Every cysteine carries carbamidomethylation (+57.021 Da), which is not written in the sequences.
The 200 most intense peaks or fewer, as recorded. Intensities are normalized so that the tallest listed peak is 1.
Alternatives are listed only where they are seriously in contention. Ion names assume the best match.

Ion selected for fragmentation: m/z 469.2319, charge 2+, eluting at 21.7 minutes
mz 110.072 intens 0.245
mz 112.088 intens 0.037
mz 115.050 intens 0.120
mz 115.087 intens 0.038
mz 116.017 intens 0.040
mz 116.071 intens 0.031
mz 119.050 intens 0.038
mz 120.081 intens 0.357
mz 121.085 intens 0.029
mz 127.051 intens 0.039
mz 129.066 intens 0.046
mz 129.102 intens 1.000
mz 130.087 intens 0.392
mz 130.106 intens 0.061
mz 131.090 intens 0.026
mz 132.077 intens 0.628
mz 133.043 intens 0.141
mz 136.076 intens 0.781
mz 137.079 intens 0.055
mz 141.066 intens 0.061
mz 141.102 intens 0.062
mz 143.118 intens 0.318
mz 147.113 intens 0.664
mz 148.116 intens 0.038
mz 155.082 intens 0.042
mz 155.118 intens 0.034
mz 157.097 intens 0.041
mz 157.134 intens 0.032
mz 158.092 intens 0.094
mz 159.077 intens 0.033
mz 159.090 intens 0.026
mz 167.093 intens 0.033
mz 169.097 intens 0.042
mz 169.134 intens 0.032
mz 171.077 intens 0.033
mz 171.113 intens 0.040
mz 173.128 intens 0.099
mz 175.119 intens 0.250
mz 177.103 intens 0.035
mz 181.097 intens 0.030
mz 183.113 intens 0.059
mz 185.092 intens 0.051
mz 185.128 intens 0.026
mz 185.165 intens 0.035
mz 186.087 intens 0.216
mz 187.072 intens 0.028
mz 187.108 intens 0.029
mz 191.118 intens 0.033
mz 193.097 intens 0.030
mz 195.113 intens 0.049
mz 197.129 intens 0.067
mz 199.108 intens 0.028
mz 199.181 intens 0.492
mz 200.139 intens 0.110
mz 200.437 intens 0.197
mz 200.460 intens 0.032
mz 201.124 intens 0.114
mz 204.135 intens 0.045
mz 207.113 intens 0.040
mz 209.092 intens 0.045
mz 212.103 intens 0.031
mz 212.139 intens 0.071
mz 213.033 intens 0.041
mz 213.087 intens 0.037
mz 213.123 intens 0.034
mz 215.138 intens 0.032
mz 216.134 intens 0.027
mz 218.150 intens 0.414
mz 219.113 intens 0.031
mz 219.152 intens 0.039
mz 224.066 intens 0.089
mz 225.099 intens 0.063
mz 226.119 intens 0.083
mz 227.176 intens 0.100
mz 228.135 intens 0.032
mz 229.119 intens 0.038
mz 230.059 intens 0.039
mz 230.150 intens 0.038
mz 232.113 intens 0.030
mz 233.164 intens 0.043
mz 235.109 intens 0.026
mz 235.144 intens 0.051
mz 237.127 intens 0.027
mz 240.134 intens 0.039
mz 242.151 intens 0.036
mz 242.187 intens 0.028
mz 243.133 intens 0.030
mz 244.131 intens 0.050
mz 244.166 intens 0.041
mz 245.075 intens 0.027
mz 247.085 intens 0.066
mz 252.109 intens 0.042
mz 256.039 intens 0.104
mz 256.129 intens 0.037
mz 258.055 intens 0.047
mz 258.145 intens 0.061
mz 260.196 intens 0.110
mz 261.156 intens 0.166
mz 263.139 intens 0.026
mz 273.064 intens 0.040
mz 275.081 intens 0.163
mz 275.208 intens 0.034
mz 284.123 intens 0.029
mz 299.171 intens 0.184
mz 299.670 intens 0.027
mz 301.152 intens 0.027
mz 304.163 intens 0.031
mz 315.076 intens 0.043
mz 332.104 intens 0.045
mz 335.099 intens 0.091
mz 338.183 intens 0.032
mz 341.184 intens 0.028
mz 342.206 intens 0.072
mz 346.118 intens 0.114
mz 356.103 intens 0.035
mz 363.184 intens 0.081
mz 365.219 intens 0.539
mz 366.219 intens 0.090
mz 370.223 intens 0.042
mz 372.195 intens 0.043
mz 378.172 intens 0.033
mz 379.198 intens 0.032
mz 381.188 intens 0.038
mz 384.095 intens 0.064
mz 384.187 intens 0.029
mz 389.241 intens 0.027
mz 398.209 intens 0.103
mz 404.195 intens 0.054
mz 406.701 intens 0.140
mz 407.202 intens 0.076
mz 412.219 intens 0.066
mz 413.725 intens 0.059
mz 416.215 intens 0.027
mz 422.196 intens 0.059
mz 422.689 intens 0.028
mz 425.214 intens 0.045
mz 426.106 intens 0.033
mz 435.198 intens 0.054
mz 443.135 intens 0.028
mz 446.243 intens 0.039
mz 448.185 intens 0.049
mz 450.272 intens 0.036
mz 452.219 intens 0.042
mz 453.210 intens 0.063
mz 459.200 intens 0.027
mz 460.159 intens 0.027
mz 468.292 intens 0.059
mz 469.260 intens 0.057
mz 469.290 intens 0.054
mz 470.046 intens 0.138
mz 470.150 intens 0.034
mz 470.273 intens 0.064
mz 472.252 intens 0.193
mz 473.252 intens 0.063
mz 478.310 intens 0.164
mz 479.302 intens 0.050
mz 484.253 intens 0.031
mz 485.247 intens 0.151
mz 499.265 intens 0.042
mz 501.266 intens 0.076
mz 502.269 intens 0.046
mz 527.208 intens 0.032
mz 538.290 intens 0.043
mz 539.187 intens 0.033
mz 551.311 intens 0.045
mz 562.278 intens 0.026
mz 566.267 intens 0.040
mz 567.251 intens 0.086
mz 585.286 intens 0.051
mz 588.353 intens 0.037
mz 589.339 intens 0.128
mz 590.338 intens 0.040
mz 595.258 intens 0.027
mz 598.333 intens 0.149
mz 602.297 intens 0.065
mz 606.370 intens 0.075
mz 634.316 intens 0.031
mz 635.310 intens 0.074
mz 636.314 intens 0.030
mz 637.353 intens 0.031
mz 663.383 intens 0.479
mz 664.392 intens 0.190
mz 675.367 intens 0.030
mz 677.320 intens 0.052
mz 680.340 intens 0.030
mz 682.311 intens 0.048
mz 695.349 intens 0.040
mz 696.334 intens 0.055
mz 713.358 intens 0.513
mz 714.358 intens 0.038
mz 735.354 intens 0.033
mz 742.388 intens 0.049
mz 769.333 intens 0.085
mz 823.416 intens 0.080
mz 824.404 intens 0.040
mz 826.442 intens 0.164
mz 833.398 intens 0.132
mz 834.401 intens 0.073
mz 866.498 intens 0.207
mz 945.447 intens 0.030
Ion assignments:
immonium F	120.081
immonium F isotope	121.085
y1-H2O	129.102
y1-NH3	130.087
y1-H2O isotope	130.106
y1-NH3 isotope	131.090
immonium C(cam)	133.043
y1	147.113
y1 isotope	148.116
y2-H2O	200.139
y2-NH3	201.124
y2	218.150
y2 isotope	219.152
a2	247.085
b2-NH3	258.055
b2	275.081
internal-GQI	299.171
b3-NH3	315.076
b3	332.104
internal-CGQ	346.118
y3	365.219
y3 isotope	366.219
b4-NH3	443.135
internal-GQIF	446.243
internal-CGQI	459.200
b4	460.159
y4	478.310
y5-NH3	589.339
y5-NH3 isotope	590.338
y5	606.370
y6	663.383
y6 isotope	664.392
y7	823.416
Best candidate: NCGQIFAK - 99%
Molecular formula: C40H64N12O12S | Theoretical neutral mass: 936.4487 Da | Bonds covered: 7 of 7 | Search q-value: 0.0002 | Taxon: Tenebrio molitor | Stretches of unproven order: none

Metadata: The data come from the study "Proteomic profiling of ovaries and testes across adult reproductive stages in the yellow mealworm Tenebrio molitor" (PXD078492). The sample originates from Tenebrio molitor. The sample: material: ovary; time: 1 days post-eclosion. Digest: trypsin. MS2 spectra: HCD, acquired on Q Exactive HF.